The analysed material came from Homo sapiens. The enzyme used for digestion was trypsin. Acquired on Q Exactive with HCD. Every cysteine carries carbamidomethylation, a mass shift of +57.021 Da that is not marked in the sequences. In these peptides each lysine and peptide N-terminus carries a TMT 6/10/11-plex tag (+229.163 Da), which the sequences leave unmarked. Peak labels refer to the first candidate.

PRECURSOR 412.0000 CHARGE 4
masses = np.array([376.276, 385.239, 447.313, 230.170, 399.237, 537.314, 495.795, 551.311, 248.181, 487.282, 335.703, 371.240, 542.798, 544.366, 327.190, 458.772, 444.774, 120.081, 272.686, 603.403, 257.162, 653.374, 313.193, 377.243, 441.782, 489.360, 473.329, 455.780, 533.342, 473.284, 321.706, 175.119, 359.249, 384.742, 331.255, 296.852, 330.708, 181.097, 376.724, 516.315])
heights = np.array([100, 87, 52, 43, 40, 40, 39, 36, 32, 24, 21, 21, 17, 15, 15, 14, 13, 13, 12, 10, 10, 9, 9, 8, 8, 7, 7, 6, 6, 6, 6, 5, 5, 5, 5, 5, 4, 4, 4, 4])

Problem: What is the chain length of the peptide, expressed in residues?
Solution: Residues: 10.

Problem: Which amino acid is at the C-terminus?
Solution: K, lysine.

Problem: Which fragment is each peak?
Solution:
y1	376.276
y2	447.313
y3	544.366
y3++	272.686
b1	377.243
b2	533.342
b3++	335.703
b4++	385.239
b4+++	257.162
b5++	458.772
b6++	487.282
b7++	551.311
y1-NH3	359.249
b2-NH3	516.315
b3-NH3	653.374
b3-NH3++	327.190
b4-NH3++	376.724
b7-NH3++	542.798
imm F	120.081
tag ion	230.170

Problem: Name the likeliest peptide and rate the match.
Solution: FRHVFGQPAK
Estimated probability: 99%